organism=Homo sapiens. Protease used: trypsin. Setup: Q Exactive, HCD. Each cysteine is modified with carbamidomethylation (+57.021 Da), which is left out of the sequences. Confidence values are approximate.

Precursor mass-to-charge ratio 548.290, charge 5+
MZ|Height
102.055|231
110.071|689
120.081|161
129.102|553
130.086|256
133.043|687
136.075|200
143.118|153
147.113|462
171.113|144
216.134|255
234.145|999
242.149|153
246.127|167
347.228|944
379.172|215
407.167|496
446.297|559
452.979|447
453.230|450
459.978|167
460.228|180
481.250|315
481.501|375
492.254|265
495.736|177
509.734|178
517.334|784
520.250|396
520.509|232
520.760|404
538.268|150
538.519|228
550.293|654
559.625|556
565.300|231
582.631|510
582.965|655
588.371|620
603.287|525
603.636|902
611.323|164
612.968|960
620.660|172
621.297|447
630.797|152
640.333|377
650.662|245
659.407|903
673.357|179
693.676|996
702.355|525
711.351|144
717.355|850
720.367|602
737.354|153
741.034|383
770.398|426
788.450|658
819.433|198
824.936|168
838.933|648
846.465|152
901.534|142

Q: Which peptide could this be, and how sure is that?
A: (-17.03)-QGTHITVVSHSRPVGHCLEAAAVLSK
Certainty: 99%

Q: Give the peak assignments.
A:
y2: 234.145
b19+++: 693.676
b17+++: 612.968
y3: 347.228
y7: 659.407
b20+++: 717.355
y5: 517.334
imm H: 110.071
imm C(cam): 133.043
y8: 788.450
b16++: 838.933
y6: 588.371
b7: 720.367
y4: 446.297
b16+++: 559.625
y1-H2O: 129.102
b6-H2O: 603.287
b7-H2O: 702.355
b4: 407.167
y1: 147.113
b6: 621.297
b15++: 770.398
b5: 520.250
b21+++: 741.034
y18+++: 640.333
a5: 492.254
y1-NH3: 130.086
y2-H2O: 216.134
b18+++: 650.662
imm E: 102.055
a4: 379.172
b8: 819.433
y19+++: 673.357
y17+++: 611.323
internal AAV: 242.149
internal AV-CO: 143.118
internal AV: 171.113
y9: 901.534

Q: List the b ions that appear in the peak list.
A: b4, b5, b6, b7, b8, b15, b16, b17, b18, b19, b20 and b21.

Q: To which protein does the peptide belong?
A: Pyruvate dehydrogenase E1 component subunit beta, mitochondrial (PDHB, P11177), residues 233 to 258.